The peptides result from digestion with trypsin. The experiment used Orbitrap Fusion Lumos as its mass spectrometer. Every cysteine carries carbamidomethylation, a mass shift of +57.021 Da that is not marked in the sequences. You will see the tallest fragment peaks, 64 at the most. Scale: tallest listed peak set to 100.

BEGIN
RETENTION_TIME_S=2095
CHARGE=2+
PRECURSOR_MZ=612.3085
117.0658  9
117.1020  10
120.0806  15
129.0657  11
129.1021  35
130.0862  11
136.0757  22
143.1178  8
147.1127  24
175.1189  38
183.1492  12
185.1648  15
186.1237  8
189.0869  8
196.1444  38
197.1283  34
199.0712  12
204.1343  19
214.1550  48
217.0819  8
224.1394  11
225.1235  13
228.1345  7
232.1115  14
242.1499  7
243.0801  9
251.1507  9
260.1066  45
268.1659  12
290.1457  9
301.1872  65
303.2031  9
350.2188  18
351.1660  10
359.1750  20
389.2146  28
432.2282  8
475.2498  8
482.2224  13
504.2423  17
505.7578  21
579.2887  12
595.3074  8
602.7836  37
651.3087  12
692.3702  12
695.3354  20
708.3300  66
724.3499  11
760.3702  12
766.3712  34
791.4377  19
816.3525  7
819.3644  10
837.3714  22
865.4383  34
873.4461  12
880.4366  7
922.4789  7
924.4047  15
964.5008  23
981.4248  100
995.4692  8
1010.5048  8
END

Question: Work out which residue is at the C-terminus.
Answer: Lysine, i.e. K.

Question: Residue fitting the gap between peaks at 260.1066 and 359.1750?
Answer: The gap comes to 99.0684. The residue that fits is valine (V), residue mass 99.0684.

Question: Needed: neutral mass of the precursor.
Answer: 1222.602 Da, calculated as (m/z − 1.00728) × 2.

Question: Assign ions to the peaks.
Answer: y1-H2O = 129.1021, y1-NH3 = 130.0862, immonium Y = 136.0757, y1 = 147.1127, y2-H2O = 186.1237, y2 = 204.1343, VAG internal = 228.1345, a2 = 232.1115, b2 = 260.1066, y3 = 303.2031, b3 = 359.1750, y5 = 475.2498, y7 = 695.3354, y8 = 766.3712, y9 = 865.4383, y10 = 964.5008

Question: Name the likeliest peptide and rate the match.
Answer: VCVVAGYGDVGK
Certainty: 99%

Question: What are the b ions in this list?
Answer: b2 and b3.